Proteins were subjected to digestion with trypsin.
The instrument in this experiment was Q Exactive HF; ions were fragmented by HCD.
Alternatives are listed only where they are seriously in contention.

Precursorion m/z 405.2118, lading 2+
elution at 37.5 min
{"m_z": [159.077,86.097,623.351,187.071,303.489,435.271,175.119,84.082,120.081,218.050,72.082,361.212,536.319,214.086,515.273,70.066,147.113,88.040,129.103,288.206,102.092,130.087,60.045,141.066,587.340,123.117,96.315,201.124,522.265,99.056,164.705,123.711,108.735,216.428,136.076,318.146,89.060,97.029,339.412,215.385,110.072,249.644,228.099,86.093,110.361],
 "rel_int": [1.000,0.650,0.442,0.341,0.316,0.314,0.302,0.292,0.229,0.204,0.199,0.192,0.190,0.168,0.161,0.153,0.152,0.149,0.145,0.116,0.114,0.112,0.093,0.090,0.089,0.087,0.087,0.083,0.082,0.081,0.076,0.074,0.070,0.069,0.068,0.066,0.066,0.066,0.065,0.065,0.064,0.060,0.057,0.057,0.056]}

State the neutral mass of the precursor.
First m/z − 1.00728, then × 2: 808.409 Da.

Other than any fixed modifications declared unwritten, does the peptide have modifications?
Modifications to report: none.

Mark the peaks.
y1 (175.12), y2 (288.21), y3 (435.27), y4 (536.32), y5 (623.35), b2 (187.07), a1 (88.04), a2 (159.08), Imm-S (60.05), Imm-L/I (86.10), Imm-F (120.08)

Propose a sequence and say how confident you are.
DASTFLR
Confidence: 98%